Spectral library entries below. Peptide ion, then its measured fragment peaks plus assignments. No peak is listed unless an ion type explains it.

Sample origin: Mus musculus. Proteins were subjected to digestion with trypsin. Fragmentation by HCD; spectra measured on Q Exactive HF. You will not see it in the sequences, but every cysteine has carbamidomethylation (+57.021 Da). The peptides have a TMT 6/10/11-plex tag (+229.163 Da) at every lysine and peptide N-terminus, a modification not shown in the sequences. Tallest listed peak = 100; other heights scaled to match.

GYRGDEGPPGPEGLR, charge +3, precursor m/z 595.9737
136.076 31 immonium Y
155.082 9 internal-GP
158.092 31 y1-NH3+
175.119 100 y1+
199.108 6 internal-PE-CO
227.103 9 internal-PE
230.170 89 intact tag
284.124 22 internal-EGP
345.225 45 y3+
389.706 28 b5++
422.260 5 a2+
450.255 18 b2+
454.228 16 b6++
482.738 9 b7++
531.265 9 b8++
554.294 6 y5-NH3+
571.319 7 y5+
589.328 9 b3-NH3+
608.300 15 b10++
628.341 30 y6+
708.369 5 y7-NH3+
721.350 5 b12++
725.394 63 y7+
761.380 30 b5-NH3+
778.406 7 b5+
879.466 25 y9+
907.448 9 b6+
947.440 28 b7-NH3+
964.469 15 b7+
1008.509 16 y10+
1180.557 6 y12+
Posterior probability: 99%

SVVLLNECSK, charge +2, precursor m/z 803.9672
230.171 100 intact tag
289.208 5 a1+
317.202 23 b1+
376.276 22 y1+
388.276 10 a2+
416.271 20 b2+
463.308 21 y2+
515.340 37 b3+
623.340 7 y3+
628.425 10 b4+
741.507 10 b5+
979.507 6 y6+
Posterior probability: 99%

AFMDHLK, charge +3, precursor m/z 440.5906
120.081 19 immonium F
223.155 11 internal-HL-CO
225.098 7 internal-DH-CO
230.170 80 intact tag
251.150 3 internal-HL
253.093 8 internal-DH
273.212 14 a1+
301.207 41 b1+
313.713 3 y3++
359.249 2 y1-NH3+
376.275 100 y1+
384.133 3 internal-MDH
416.205 2 b5++
420.281 13 a2+
448.276 60 b2+
489.360 62 y2+
551.321 8 a3+
579.316 28 b3+
626.418 6 y3+
694.344 99 b4+
741.446 3 y4+
813.392 2 b5-H2O+
Posterior probability: 99%